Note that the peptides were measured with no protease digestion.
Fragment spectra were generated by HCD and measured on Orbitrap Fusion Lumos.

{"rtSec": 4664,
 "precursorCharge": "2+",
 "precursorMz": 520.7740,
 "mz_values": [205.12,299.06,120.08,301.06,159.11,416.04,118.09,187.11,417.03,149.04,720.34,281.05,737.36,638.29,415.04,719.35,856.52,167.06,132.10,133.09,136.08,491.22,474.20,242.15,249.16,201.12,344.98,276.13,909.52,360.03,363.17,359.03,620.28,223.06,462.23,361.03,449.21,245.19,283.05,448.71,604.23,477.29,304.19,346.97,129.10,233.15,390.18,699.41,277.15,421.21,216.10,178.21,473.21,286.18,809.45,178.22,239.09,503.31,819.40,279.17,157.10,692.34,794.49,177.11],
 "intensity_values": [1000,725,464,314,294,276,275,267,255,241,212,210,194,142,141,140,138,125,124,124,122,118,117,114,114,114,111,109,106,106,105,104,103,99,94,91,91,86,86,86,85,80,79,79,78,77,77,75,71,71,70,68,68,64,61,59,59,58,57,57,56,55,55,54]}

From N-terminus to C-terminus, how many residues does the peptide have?
9 residues.

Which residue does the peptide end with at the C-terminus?
Valine, symbol V.

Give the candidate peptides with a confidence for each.
FQNTFVVSV
Est. probability: 0.95

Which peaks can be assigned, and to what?
mz,ion
205.12,y2
120.08,immonium F
118.09,y1
187.11,y2-H2O
720.34,b6-NH3
737.36,b6
638.29,b5
719.35,b6-H2O
491.22,b4
474.20,b4-NH3
276.13,b2
363.17,internal-NTF
620.28,b5-H2O
462.23,internal-NTFV
304.19,y3
390.18,b3
473.21,b4-H2O
286.18,y3-H2O
819.40,b7-NH3